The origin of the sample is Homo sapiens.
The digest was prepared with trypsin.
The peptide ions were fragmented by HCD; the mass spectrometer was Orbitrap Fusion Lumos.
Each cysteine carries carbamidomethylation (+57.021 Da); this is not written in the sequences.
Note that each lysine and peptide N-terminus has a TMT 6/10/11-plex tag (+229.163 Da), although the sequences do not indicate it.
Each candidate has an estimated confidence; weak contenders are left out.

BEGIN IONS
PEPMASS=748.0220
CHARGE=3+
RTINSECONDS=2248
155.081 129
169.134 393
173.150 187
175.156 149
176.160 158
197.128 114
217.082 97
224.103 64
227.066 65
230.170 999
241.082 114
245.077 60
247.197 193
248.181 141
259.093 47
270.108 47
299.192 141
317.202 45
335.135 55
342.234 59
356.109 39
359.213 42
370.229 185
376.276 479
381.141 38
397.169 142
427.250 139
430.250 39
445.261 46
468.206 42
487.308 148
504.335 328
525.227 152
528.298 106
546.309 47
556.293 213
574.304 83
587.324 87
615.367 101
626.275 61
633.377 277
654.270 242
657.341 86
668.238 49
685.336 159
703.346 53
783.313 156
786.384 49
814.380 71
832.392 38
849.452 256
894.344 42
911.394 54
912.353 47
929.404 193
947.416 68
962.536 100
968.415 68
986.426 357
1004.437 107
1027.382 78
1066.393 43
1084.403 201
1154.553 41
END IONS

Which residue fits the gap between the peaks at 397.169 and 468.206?
Subtraction gives 71.037, which matches the residue mass of alanine (A) (71.037).

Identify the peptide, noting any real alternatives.
1. S[Phospho]AGEEEDGPVLTDEQK (0.99)

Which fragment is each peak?
y1 = 376.28, y2 = 504.34, y3 = 633.38, y5 = 849.45, y6 = 962.54, b1 = 397.17, b2 = 468.21, b3 = 525.23, b4 = 654.27, b5 = 783.31, b6 = 912.35, b7 = 1027.38, b8 = 1084.40, y2-NH3 = 487.31, y3-H2O = 615.37, y10-NH3++ = 657.34, y12-NH3++ = 786.38, b2-H3PO4 = 370.23, b3-H3PO4 = 427.25, b4-H3PO4 = 556.29, b5-H3PO4 = 685.34, b6-H3PO4 = 814.38, b6-H2O = 894.34, b7-H3PO4 = 929.40, b8-H3PO4 = 986.43, b8-H2O = 1066.39, a4 = 626.28, internal GP = 155.08, internal PV-CO = 169.13, internal PV = 197.13, internal TD = 217.08, internal ED-H2O = 227.07, internal EE-H2O = 241.08, internal ED = 245.08, internal EE = 259.09, internal DGP = 270.11, cleaved tag = 230.17

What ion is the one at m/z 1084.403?
The peak at m/z 1084.403 is assigned to b8, which represents the first 8 residues (SAGEEEDG), charge 1+.